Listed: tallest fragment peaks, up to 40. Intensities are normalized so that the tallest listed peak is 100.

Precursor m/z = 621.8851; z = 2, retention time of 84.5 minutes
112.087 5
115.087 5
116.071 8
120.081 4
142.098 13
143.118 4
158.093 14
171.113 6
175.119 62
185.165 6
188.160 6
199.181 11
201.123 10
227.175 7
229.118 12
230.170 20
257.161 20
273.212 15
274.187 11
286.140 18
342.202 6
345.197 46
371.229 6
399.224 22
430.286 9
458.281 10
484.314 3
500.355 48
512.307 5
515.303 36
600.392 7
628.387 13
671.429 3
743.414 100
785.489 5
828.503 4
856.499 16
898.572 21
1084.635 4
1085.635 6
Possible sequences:
  (tmt)-DIGIDLIVR (0.99)
PTMs: a TMT 6/10/11-plex tag on the N-terminus; Formula: C53[13C]4H100N13[15N]O16; Explained intensity: 87%; Backbone bonds with an ion: 8 of 8; Species: Drosophila melanogaster; Observed mass: 1241.756 Da
Peak identities: 112.087 (immonium R-NH3); 143.118 (internal-IG-CO); 158.093 (y1-NH3); 171.113 (internal-IG); 175.119 (y1); 199.181 (internal-LI-CO); 201.123 (internal-ID-CO); 227.175 (internal-LI); 229.118 (internal-ID); 230.170 (cleaved tag); 257.161 (y2-NH3); 274.187 (y2); 286.140 (internal-GID); 342.202 (internal-IDL); 345.197 (b1); 399.224 (internal-IGID); 430.286 (a2); 458.281 (b2); 500.355 (y4); 515.303 (b3); 600.392 (a4); 628.387 (b4); 743.414 (b5); 785.489 (y7); 828.503 (a6); 856.499 (b6); 898.572 (y8)

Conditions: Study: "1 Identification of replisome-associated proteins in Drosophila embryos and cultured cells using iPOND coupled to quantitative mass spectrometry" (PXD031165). The material is from Drosophila melanogaster. Sample details: material: whole embryos; time: 3-5 h after egg laying (post-MZT); extract: iPOND streptavidin pull-down of EdU-labelled nascent chromatin; multiplexed conditions: EdU pulse and thymidine chase replicates. The proteins underwent trypsin digestion. Peptide fragmentation: HCD.